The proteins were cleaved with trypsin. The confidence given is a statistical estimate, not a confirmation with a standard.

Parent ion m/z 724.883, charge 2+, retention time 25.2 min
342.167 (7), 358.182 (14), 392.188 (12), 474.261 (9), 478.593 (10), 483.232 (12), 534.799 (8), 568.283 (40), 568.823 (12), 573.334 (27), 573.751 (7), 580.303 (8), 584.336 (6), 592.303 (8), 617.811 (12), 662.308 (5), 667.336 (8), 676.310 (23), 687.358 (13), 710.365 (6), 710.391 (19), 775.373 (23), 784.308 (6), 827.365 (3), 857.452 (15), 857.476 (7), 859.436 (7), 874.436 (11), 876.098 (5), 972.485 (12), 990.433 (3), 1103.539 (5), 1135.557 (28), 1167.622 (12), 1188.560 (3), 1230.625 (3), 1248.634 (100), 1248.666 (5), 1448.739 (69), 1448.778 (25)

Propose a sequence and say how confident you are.
TVLYDFHVVNGGK
Assignment confidence: almost certain, 99%

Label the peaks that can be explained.
474.26: y5
573.33: y6
710.39: y7
857.45: y8
972.49: y9
1135.56: y10
568.28: y10++
1248.63: y11
592.30: b5
1230.63: y11-H2O

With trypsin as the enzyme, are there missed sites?
Zero missed sites.

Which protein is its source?
Aminomethyltransferase (LOC104231511, A0A1U7X8P5, Nicotiana sylvestris), residues 38 to 50; the same sequence is also encoded elsewhere (other genes: 1).